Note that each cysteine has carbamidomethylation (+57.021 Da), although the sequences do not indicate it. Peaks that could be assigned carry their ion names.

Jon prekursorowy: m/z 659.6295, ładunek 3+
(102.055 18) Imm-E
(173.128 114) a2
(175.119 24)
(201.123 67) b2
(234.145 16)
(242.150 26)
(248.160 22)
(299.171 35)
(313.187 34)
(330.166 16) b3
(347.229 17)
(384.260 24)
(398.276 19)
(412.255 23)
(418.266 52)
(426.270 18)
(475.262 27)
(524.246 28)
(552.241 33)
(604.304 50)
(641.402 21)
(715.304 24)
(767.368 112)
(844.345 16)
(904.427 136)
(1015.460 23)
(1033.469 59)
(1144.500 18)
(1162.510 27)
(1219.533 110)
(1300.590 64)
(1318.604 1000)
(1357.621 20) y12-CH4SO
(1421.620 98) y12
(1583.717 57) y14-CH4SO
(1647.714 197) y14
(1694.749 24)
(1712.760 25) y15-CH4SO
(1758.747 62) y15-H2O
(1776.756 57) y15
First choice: TVEPEPEDRAETEM[+15.9949]EAK (confidence 0.60); anything else (confidence 0.40)
Measured neutral mass: 1975.867 Da

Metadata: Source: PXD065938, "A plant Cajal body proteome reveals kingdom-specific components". Organism: Nicotiana benthamiana. Protease for the digest: trypsin. Processing: isotope clusters collapsed and converted to charge 1; other peaks left as measured.